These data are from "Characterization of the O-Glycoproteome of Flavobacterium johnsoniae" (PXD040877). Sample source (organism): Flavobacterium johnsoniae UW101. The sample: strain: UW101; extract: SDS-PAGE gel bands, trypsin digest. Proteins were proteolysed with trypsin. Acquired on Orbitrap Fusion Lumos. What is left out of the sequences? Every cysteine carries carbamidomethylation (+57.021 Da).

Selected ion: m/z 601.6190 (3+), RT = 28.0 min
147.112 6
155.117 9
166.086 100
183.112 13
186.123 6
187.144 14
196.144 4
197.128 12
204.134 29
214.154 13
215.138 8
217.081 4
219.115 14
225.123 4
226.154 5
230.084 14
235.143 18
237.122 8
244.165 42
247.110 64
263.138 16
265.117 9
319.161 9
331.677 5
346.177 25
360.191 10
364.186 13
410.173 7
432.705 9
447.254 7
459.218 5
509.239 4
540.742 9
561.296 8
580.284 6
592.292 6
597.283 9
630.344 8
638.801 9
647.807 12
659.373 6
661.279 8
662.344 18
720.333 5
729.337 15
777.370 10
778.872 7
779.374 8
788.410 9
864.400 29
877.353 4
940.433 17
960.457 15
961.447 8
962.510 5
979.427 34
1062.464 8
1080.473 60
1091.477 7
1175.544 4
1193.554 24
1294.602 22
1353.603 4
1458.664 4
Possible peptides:
  VM[Oxidation]VYTLTDSDTNKDGK (almost certain, 99%)
PTMs: oxidation on M2
Precursor error: -2.9 ppm
Intensity explained: 67%
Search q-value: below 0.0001
Protein match: Hypothetical lipoprotein (Fjoh_0117, A5FNS0)
Species: Flavobacterium johnsoniae
Residues the ladder does not order: V1-M2
Explained peaks: b2 at 247.110, y10 at 1080.473, y9 at 979.427, y2 at 204.134, y8 at 864.400, b3 at 346.177, y11 at 1193.554, y12 at 1294.602, y6 at 662.344, int VY-CO at 235.143, int VY at 263.138, y13^2+ at 729.337, int TL-CO at 187.144, a2 at 219.115, b2-CH4SO at 183.112, int VYT at 364.186, y12^2+ at 647.807, int TL-H2O at 197.128, y7 at 777.370, y10^2+ at 540.742, y8^2+ at 432.705, y3 at 319.161, y12-H2O^2+ at 638.801, y11^2+ at 597.283, int YT at 265.117, int TL at 215.138, int YT-CO at 237.122, y5 at 561.296, y10-H2O at 1062.464, y14^2+ 13C at 779.374, int M[Oxidation]VY at 410.173, y4 at 447.254, y14^2+ at 778.872, y1 at 147.112, precursor-CH4SO^3+ at 580.284, b6-CH4SO at 659.373, y2-H2O at 186.123, y13-H2O^2+ at 720.333, int DTNK at 459.218, y6^2+ at 331.677, y11-H2O at 1175.544, b4 at 509.239, int TD at 217.081